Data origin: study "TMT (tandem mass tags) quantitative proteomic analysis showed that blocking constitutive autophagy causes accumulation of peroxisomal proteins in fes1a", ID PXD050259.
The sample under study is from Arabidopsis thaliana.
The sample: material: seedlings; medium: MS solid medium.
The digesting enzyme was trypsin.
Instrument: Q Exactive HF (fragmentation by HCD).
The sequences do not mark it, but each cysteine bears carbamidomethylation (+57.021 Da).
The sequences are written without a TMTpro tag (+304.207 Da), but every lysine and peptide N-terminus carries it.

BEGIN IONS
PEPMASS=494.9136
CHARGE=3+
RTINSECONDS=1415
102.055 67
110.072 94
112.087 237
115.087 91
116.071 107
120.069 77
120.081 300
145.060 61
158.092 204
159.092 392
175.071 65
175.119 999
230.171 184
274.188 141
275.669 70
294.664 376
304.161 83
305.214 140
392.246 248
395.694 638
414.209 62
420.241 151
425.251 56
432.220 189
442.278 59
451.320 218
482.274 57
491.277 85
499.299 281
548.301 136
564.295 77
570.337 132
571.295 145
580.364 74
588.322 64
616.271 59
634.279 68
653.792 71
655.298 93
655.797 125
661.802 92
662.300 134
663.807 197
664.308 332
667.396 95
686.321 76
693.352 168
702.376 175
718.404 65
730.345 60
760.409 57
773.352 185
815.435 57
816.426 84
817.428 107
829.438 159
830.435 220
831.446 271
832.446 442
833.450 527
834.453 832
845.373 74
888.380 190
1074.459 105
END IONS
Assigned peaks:
102.055  immonium E
112.087  immonium R-NH3
158.092  y1-NH3
159.092  immonium W
175.119  y1
294.664  y4^2
304.161  y2
305.214  cleaved tag
392.246  b1
395.694  y6^2
414.209  y3-H2O
432.220  y3
571.295  y4-NH3
588.322  y4
686.321  y5-NH3
693.352  b3
773.352  y6-NH3
888.380  y7-NH3
1074.459  y8-NH3
Sequence: SWDSDRQER (99%)
Elemental formula: C55[13C]7H96N18[15N]2O22; Calculated monoisotopic mass: 1481.7184 Da; Cleavages seen: 6 of 8; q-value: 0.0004; Neutral mass: 1481.719 Da; Order not fixed by the main ion series: W2-D3, S4-D5